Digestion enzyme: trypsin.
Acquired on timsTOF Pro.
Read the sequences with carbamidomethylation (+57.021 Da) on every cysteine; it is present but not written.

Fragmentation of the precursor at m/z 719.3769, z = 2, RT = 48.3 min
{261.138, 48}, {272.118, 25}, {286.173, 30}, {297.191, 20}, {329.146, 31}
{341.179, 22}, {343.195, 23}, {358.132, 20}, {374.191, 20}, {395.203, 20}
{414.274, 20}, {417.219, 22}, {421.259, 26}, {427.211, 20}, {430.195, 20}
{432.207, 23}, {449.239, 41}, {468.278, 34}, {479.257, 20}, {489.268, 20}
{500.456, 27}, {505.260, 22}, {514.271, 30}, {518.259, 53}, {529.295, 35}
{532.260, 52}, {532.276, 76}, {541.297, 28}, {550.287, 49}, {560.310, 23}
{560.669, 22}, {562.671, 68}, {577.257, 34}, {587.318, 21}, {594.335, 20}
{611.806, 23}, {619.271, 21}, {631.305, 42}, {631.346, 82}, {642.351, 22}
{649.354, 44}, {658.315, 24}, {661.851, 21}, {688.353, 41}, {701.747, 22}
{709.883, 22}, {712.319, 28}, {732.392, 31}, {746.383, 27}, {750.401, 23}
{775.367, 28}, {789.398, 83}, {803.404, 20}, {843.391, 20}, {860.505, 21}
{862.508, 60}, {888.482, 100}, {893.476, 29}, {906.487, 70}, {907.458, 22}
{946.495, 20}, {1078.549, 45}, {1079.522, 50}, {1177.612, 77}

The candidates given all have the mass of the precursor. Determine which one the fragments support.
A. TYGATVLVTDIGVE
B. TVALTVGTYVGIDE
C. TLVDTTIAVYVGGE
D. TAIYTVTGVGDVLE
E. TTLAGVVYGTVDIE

D; TAIYTVTGVGDVLE.

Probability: 99%
Explained peaks: 532.260: y5, 688.353: y7, 789.398: y8, 888.482: y9, 286.173: b3, 449.239: b4, 550.287: b5, 649.354: b6, 750.401: b7, 906.487: b9, 1078.549: b11, 1177.612: b12, 532.276: b5-H2O, 631.346: b6-H2O, 732.392: b7-H2O, 329.146: internal-GVGD